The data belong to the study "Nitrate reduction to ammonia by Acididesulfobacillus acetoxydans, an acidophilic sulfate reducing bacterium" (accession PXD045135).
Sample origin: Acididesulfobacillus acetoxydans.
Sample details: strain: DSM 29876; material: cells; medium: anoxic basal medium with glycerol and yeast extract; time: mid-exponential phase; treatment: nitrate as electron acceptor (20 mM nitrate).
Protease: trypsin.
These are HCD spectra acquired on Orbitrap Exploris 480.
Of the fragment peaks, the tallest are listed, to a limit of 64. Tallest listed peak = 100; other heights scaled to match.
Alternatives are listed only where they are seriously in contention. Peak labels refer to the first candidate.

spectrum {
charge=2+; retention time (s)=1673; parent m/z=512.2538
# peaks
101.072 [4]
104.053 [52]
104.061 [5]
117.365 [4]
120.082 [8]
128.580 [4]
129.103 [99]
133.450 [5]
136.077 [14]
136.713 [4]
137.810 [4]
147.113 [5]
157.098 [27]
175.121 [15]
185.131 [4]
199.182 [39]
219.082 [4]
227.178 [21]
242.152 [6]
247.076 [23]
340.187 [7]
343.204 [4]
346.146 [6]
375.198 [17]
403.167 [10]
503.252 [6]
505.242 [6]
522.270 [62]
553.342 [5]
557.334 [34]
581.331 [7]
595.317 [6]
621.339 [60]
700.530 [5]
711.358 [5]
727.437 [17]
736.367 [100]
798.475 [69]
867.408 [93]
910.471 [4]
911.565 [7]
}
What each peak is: 175.121 is y1, 375.198 is y3, 522.270 is y4, 621.339 is y5, 736.367 is y6, 867.408 is y7, 157.098 is b2, 403.167 is b4, 505.242 is y4-NH3, 129.103 is a2, 503.252 is p-H2O 2+, 219.082 is int(MD-CO), 247.076 is int(MD), 346.146 is int(VMD), 104.053 is imm. M, 120.082 is imm. F
Likeliest peptide: GVMDVFAER (confidence 99%)
Theoretical neutral mass: 1022.4855 Da
Precursor error: +7.4 ppm
Intensity explained: 67%
Backbone bonds with an ion: 6 of 8
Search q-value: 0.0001
Protein match: HTH-type transcriptional repressor PurR (DEACI_0586, A0A8S0Y318)
Location: 204-212
Organism: Acididesulfobacillus acetoxydans
Observed mass: 1022.493 Da
Order not shown by the fragments: G1-V2, A7-E8